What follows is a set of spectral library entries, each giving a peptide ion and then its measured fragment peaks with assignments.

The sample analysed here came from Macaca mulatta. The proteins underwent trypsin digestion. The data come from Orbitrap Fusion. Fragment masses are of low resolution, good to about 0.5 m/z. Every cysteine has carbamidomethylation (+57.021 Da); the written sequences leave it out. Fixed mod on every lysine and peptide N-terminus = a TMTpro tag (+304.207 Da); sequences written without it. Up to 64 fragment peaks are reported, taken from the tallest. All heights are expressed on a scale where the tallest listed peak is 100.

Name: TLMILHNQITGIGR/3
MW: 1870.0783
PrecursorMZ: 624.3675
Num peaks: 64
402.23 12 y4+
451.33 10
498.25 45 y9++
498.74 31
503.26 31 y5+
507.28 39 b6++
507.78 25
519.29 8 b2+
554.78 18 y10++
555.29 9
564.31 56 b7++
564.80 17
565.34 11
573.31 8
597.74 8
611.39 14 y11++
612.59 9
613.47 10
614.52 23
615.71 10
616.42 29 y6+
617.89 8
618.34 11
618.70 57 p-H2O+++
619.11 38
650.37 31 b3+
651.39 9 b3+ M+1
660.81 13
662.24 10
671.42 8
673.64 10
676.86 8 y12++
684.90 21 b9++
685.48 23
686.12 15
687.23 15
699.73 22
717.50 9
726.41 11 b10-H2O++ or y7-H2O+
727.32 13
728.54 8
735.44 12 b10++ or a4+
744.41 31 y7+
745.52 22
763.51 55 b4+
763.99 12 b11++
764.48 27
821.03 9
841.31 13
848.51 11
856.45 12
856.96 12
857.54 11
858.40 100 y8+
858.95 11
859.54 48
860.45 13
876.57 78 b5+
877.49 36 b5+ M+1
878.48 14
995.55 21 y9+
996.49 19
1088.60 8
1093.66 9
Certainty: 99%

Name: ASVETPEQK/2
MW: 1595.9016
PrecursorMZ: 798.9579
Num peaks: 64
376.20 16 b1+
451.29 22 y1+
463.30 17 b2+
534.30 8 a3+
544.33 12 b3-H2O+
561.28 8 y2-H2O+
562.38 40 b3+
563.30 5 b3+ M+1
579.33 25 y2+
580.35 4 y2+ M+1
663.35 4 a4+
690.41 8 y3-H2O+
691.39 100 b4+
692.36 15 b4+ M+1
748.35 17
749.37 7
763.66 9
764.35 12
769.45 4
774.47 25 b5-H2O+
776.49 5
776.90 18
777.37 6
789.53 5
789.95 42 p-H2O++
790.53 15
791.41 8
792.36 33 b5+
804.42 5
805.45 93 y4+
806.32 22 y4+ M+1
806.97 5
906.52 72 y5+
907.60 20 y5+ M+1
1012.32 5
1017.53 13 y6-H2O+
1018.46 34 b7+
1035.54 32 y6+
1036.55 8 y6+ M+1
1118.56 4 a8+
1134.54 14 y7+
1135.59 4 y7+ M+1
1146.53 25 b8+
1147.60 5 b8+ M+1
1221.65 43 y8+
1222.66 9 y8+ M+1
1292.70 9
1364.68 6
1365.73 5
1367.78 18
1368.62 5
1419.73 5
1423.78 6
1424.69 4
1434.73 14
1435.73 35
1436.71 43
1437.75 42
1438.76 23
1439.78 46
1440.74 33
1441.72 54
1442.76 46
1443.81 16
Certainty: 99%

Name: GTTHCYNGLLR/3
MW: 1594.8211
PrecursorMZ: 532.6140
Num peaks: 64
329.19 8
337.21 16
342.21 13
351.21 26 b4++
351.72 14
359.74 13
385.66 10
417.22 33
417.73 8
431.22 48 b5++
431.74 27
448.28 15 y7++
458.33 16 y4+
463.28 10 b2+
467.25 13
498.77 8
511.55 9
511.93 9
512.26 9
512.74 19 b6++
513.23 10
516.73 30 y8++
517.27 30
517.84 24
518.25 13
520.34 14
520.69 8
520.99 11
521.45 16
526.61 33
526.94 52 p-H2O+++
527.29 28
546.32 25 b3-H2O+
547.29 8 b3-H2O+ M+1
564.37 82 b3+
565.37 19 b3+ M+1
569.78 14 b7++
570.23 10
572.37 50 y5+
573.31 23 y5+ M+1
598.23 12 b8++
598.74 8
640.83 7
654.85 20 b9++
655.35 17
701.37 32 b4+
702.40 11 b4+ M+1
711.34 13 b10++
711.84 10
717.87 15
718.38 27
718.90 18
719.37 15
719.85 11
720.35 9
720.83 21
721.33 23
721.79 8
735.41 100 y6+
736.38 48 y6+ M+1
737.40 11
895.44 93 y7+
896.42 56 y7+ M+1
897.41 21
Certainty: 99%